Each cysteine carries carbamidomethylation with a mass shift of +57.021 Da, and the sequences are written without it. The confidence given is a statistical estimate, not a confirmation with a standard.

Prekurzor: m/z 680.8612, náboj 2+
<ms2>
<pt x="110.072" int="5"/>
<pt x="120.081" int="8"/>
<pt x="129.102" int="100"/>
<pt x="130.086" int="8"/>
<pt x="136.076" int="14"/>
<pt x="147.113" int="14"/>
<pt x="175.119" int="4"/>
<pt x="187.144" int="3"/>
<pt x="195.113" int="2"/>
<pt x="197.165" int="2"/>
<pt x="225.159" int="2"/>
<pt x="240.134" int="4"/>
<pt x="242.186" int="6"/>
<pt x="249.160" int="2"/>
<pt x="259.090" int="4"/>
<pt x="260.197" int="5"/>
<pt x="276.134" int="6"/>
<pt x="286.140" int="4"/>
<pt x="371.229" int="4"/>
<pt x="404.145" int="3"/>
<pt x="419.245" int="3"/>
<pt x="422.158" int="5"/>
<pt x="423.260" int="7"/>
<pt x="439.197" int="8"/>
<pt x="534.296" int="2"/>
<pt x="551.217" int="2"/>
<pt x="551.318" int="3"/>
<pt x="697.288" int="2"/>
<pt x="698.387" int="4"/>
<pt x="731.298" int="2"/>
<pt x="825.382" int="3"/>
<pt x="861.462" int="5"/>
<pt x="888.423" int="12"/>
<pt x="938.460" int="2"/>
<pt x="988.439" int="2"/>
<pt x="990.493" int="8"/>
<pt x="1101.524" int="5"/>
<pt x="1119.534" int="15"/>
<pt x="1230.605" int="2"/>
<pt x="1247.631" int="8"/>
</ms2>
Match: IKEEYFQYIK, probability 0.99
Modified residues: none
Formula: C66H97N13O18
Calculated mass: 1359.7075 Da
Organism: Spodoptera frugiperda
Assigned peaks:
- 147.113: y1
- 260.197: y2
- 423.260: y3
- 551.318: y4
- 698.387: y5
- 990.493: y7
- 1119.534: y8
- 1247.631: y9
- 242.186: b2
- 371.229: b3
- 938.460: b7
- 1101.524: b8
- 129.102: y1-H2O
- 130.086: y1-NH3
- 534.296: y4-NH3
- 1230.605: y9-NH3
- 225.159: b2-NH3
- 276.134: int FQ
- 404.145: int EEY-H2O
- 422.158: int EEY
- 439.197: int YFQ
- 120.081: immonium F
- 136.076: immonium Y

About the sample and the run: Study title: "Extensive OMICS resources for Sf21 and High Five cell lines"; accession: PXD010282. Organisms in this study: Spodoptera frugiperda and Trichoplusia ni. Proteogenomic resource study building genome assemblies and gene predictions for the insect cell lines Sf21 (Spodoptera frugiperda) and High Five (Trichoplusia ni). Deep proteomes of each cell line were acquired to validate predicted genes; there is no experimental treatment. The sample: strain: Sf21; material: cells; extract: tryptic peptides, high pH reversed-phase prefractionated; method: MaxQuant Andromeda peak list, HCD FTMS. Digestion was done with trypsin. The software merged each recognised isotope cluster into one peak at charge 1.